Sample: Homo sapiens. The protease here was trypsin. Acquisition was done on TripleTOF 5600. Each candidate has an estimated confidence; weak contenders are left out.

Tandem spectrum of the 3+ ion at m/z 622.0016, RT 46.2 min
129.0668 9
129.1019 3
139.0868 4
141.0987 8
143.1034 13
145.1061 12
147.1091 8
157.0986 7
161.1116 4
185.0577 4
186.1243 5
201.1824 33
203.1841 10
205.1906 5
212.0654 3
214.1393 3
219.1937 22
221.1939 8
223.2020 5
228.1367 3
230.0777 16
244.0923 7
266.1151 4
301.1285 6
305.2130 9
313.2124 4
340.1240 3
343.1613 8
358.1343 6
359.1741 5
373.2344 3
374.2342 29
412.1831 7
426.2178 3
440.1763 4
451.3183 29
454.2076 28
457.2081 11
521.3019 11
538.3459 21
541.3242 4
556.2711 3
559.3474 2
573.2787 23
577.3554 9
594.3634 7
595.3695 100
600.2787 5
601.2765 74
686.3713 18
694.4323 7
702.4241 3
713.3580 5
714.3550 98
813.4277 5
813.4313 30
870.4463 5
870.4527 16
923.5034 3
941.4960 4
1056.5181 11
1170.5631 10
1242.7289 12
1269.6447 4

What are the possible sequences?
[iTRAQ8plex]-C[Methylthio]FIVGADNVGSK[iTRAQ8plex]
Probability: 99%

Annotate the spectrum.
y(1) = 451.3183 | y(2) = 538.3459 | y(3) = 595.3695 | y(4) = 694.4323 | y(6) = 923.5034 | b(1) = 454.2076 | b(2) = 601.2765 | b(3) = 714.3550 | b(4) = 813.4313 | b(5) = 870.4527 | b(6) = 941.4960 | b(7) = 1056.5181 | b(8) = 1170.5631 | b(9) = 1269.6447 | y(3)-H2O = 577.3554 | a(1) = 426.2178 | a(2) = 573.2787 | a(3) = 686.3713 | GA internal = 129.0668 | VG-CO internal = 129.1019 | VG internal = 157.0986 | DN internal = 230.0777 | GAD internal = 244.0923 | VGAD internal = 343.1613 | GADN internal = 358.1343 | tag ion = 305.2130